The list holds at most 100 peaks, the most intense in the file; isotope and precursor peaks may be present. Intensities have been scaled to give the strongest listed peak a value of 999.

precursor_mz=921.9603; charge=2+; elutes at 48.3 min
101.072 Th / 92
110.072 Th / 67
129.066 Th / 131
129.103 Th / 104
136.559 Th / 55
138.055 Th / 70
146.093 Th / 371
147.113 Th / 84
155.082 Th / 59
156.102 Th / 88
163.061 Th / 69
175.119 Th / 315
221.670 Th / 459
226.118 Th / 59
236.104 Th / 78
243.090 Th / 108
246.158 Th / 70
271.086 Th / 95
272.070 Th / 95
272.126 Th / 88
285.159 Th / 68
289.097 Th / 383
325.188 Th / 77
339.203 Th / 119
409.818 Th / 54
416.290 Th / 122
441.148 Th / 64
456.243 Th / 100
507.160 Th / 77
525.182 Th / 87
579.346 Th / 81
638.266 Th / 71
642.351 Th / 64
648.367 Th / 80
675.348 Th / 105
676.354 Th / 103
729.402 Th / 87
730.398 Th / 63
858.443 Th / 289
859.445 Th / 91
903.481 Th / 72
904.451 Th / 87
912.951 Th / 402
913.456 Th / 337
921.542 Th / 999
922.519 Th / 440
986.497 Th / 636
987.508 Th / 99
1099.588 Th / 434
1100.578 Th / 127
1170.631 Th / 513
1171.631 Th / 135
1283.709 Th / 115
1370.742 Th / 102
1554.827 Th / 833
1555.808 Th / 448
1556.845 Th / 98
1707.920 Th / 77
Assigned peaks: 175.12 -> y(1) +R; 246.16 -> y(2) +A; 729.40 -> y(7); 858.44 -> y(8) +E; 986.50 -> y(9) +Q; 1099.59 -> y(10) +I; 1170.63 -> y(11) +A; 1283.71 -> y(12) +L; 1370.74 -> y(13) +S; 1554.83 -> y(15) +PS; 289.10 -> b(2) +QC[Carbamidomethyl]; 271.09 -> b(2)-H2O; 272.07 -> b(2)-NH3; 101.07 -> a(1); 912.95 -> parent-H2O^2; 272.13 -> PSS internal; 456.24 -> PSSLA internal; 859.45 -> y(8) 13C; 913.46 -> parent-H2O^2 13C; 987.51 -> y(9) 13C; 1171.63 -> y(11) 13C
Plausible peptides:
- QC[Carbamidomethyl]PSSLAIQENANALAR (prob. 99%)
Theoretical neutral mass: 1841.9054 Da; Precursor error: +0.4 ppm; Share of listed intensity explained: 50%; Organism: Homo sapiens; Order not fixed by the main ion series: Q1-C2, P3-S4, N11-L15

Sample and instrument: Sample: Homo sapiens. The sample: material: liver tissue; method: LC-MS/MS, Q Exactive HF. Spectra were acquired by HCD fragmentation.